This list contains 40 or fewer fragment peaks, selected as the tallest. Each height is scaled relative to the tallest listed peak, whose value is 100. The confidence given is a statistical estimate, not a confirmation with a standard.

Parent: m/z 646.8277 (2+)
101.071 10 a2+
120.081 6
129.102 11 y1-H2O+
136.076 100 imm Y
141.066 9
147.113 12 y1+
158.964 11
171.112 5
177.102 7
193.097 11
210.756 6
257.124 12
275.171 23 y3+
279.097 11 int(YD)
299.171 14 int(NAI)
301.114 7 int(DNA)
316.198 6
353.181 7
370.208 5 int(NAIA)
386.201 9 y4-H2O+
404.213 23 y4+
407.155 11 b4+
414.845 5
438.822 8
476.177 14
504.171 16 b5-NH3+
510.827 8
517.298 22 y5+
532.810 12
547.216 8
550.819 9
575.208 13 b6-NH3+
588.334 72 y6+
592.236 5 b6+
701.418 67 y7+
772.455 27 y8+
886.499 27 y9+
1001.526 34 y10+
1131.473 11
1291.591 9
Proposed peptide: AGYDNAIAIEGAK
Match confidence: 0.99
Molecular formula: C56H89N15O20
Error: +0.0 ppm
Share of listed intensity explained: 76%
Cleavages seen: 9 of 12
Organism: Nitrososphaera viennensis
Precursor neutral mass: 1291.641 Da
Order taken from the database: A1-Y3, G11-A12

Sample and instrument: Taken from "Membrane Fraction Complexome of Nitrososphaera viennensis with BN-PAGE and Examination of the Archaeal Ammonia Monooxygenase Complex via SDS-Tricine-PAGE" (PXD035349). Taxon: Nitrososphaera viennensis EN76. Experimental condition: strain: EN76; material: membrane fraction; medium: freshwater medium with ammonium chloride and pyruvate; setting: continuous bioreactor culture; extract: n-dodecyl-beta-D-maltoside solubilised membrane proteins, gel bands. Peptides were produced with trypsin as the protease. The data come from Q Exactive HF. Multiply charged fragments may be listed at their singly charged m/z, since the data were charge-deconvoluted.